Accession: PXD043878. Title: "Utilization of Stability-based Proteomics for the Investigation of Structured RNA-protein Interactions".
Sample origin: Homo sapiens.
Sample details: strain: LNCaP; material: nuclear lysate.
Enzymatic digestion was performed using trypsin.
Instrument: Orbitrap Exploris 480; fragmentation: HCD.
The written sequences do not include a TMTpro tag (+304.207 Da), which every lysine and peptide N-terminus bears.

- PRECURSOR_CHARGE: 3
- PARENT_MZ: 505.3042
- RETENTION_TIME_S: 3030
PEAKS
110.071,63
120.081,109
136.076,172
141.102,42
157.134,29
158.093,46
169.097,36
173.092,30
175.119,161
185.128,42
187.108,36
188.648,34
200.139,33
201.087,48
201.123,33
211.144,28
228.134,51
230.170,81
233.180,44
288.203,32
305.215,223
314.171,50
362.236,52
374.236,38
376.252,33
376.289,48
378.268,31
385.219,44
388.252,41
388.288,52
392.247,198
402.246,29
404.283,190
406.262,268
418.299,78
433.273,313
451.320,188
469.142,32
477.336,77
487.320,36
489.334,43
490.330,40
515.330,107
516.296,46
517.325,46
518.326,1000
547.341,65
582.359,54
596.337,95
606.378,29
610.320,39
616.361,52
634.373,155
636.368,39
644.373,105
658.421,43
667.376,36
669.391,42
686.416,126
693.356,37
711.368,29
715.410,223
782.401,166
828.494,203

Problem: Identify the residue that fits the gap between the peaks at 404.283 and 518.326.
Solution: Observed 114.043, residue mass 114.043, matched to asparagine (N).

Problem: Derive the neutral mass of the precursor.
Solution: Take the m/z, subtract 1.00728, multiply what remains by 3, and you get 1512.891 Da.

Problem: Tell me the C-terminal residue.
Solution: Arginine (R).

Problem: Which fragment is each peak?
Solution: [(175.119, "y1"), (288.203, "y2"), (402.246, "y3"), (515.330, "y4"), (644.373, "y5"), (715.410, "y6"), (828.494, "y7"), (404.283, "b1"), (518.326, "b2"), (686.416, "b4"), (158.093, "y1-17"), (385.219, "y3-17"), (669.391, "b4-17"), (376.289, "a1"), (490.330, "a2"), (658.421, "a4"), (141.102, "PA-28 internal"), (157.134, "AL-28 internal"), (169.097, "PA internal"), (173.092, "AE-28 internal"), (185.128, "AL internal"), (200.139, "LN-28 internal"), (201.087, "AE internal"), (228.134, "LN internal"), (314.171, "LAE internal"), (305.215, "cleaved tag")]

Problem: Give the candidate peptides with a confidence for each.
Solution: VNPALAELNLR
Probability correct: 99%
Other possibilities: none close

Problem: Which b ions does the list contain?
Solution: b1, b2 and b4.

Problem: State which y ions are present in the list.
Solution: y1, y2, y3, y4, y5, y6 and y7.

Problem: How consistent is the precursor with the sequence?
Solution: Calculation gives m/z 505.3056, hence an error of -2.7 ppm.

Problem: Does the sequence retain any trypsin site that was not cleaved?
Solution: No, none.